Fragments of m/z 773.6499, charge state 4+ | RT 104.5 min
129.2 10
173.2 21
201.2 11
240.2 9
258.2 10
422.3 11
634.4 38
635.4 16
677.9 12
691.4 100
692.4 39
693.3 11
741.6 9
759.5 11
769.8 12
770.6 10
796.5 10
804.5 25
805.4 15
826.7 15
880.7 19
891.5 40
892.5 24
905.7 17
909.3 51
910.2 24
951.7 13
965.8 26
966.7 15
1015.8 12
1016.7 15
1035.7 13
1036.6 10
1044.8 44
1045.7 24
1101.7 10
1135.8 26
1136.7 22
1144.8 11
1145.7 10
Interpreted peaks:
422.3  y3+
634.4  y5+
691.4  y6+
804.5  y7+
891.5  y8+
759.5  b12++
880.7  b14++
909.3  b15++
965.8  b16++
677.9  b17+++
1044.8  b18++
1144.8  b20++
258.2  y2-NH3+
1035.7  b18-H2O++
1135.8  b20-H2O++
635.4  y5+ M+1
692.4  y6+ M+1
805.4  y7+ M+1
892.5  y8+ M+1
Candidate sequences: {"YDPQKEAELRTWIEGLTGLSIGPDFQK": "90%"}
Elemental formula: C140H215N35O44; Mass error: +1.4 ppm; Intensity explained: 65%; Taxon: Homo sapiens; Measured neutral mass: 3090.570 Da

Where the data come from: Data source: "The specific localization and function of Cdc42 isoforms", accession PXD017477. Organism: Homo sapiens. Recorded for this sample: strain: HEK; material: cell lysate; extract: GFP-Trap immunoprecipitation, on-bead trypsin/LysC digest; time: 2 days after transfection. Protease used: trypsin. Instrument and fragmentation method: Orbitrap Fusion, HCD. Fragment m/z values are accurate only to about 0.5.